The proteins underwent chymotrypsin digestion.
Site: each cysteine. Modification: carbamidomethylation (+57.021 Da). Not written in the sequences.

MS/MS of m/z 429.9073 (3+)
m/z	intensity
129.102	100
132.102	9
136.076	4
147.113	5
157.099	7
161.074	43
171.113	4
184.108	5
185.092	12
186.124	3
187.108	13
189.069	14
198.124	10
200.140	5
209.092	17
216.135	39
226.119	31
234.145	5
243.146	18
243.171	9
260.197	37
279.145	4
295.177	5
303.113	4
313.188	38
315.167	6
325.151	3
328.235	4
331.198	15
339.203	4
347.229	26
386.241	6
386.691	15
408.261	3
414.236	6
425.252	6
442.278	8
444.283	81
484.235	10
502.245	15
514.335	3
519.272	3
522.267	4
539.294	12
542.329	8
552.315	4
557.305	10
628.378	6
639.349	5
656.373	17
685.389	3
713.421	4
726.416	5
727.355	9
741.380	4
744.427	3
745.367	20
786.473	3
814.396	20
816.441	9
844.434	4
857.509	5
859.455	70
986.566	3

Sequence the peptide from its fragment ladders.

Neutral precursor mass: 1286.700 Da, from m/z 429.9073 at charge 3+.

Take water plus a proton (19.018) as the start and read the y series from the C-terminus:
y1 132.102: +113.084 = L/I
y2 260.197: +128.095 = K
y3 347.229: +87.032 = S
y4 444.283: +97.054 = P
y? 786.473: +342.190 = a gap consistent with R + W
y? 857.509: +71.036 = A
MH+ - last y ion: 430.20 = residues left unassigned

Take a proton (1.007) as the start and read the b series from the N-terminus:
b2 189.069: +188.062 = a gap consistent with G + M, or S + T
b3 303.113: +114.044 = N
b5 502.245: +199.132 = a gap consistent with A + K
b7 745.367: +243.122 = a gap consistent with D + K, or R + S
b8 844.434: +99.067 = V

Across the two ladders, b 303.113 to the complement of y 857.509: 128.09 = K

That gives [188.062]NKA[243.122]VPSKL; these steps do not settle the rest. Mass does not tell L from I, so L stands for either.

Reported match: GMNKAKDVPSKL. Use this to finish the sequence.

188.062 = GM (calculated 188.062)
243.122 = KD (calculated 243.122)
Whole peptide: calculated 1286.702 Da, measured 1286.700.

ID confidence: 0.99
Assigned peaks: 132.10 -> y1; 161.07 -> a2; 189.07 -> b2; 243.17 -> y2-NH3; 260.20 -> y2; 295.18 -> int(PSK-H2O); 303.11 -> b3; 313.19 -> int(PSK); 315.17 -> int(AKD); 328.24 -> int(KAK); 347.23 -> y3; 414.24 -> int(AKDV); 442.28 -> int(NKAK); 444.28 -> y4; 484.24 -> b5-H2O; 502.25 -> b5; 727.36 -> b7-H2O; 745.37 -> b7; 786.47 -> y7; 816.44 -> a8; 844.43 -> b8; 857.51 -> y8